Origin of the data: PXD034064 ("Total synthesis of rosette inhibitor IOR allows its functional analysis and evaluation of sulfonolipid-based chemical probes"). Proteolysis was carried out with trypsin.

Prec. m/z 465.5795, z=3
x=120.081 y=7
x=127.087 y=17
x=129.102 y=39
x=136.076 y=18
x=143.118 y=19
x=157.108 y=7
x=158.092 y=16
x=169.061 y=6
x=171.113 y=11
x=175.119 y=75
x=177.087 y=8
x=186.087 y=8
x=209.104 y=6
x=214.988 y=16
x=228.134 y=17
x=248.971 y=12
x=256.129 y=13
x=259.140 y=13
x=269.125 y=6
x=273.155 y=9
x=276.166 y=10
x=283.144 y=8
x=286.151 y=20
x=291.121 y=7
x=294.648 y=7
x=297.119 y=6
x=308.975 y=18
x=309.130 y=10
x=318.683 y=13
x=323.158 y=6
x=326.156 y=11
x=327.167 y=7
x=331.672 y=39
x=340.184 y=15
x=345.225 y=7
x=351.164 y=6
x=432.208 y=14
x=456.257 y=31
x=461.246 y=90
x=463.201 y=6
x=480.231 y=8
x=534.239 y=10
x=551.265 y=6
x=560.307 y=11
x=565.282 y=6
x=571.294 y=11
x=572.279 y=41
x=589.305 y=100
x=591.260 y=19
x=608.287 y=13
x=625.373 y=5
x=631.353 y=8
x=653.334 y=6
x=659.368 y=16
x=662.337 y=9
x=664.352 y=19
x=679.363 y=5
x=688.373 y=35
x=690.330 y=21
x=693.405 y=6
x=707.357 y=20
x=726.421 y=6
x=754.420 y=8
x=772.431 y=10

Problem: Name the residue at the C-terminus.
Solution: It is arginine (R).

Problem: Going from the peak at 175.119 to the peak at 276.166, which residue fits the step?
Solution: Peak-to-peak difference 101.047; matches threonine (T), residue mass 101.048.

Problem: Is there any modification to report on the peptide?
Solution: Yes, it carries carbamylation on K4.

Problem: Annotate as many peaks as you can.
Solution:
175.119,y1+ +R
276.166,y2+ +T
461.246,y4+ +GQ
589.305,y5+ +Q
688.373,y6+ +V
309.130,b3+ +GNH
480.231,b4+ +K[Carbamyl]
551.265,b5+ +A
608.287,b6+ +G
707.357,b7+ +V
157.108,y1-H2O+
158.092,y1-NH3+
259.140,y2-NH3+
571.294,y5-H2O+
572.279,y5-NH3+
286.151,y5-H2O++
291.121,b3-H2O+
463.201,b4-NH3+
534.239,b5-NH3+
591.260,b6-NH3+
690.330,b7-NH3+
679.363,a7+
186.087,int QG
228.134,int VQ

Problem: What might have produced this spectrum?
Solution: GNHK[Carbamyl]AGVVQGQTR [strong]

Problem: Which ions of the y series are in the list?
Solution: y1, y2, y4, y5 and y6.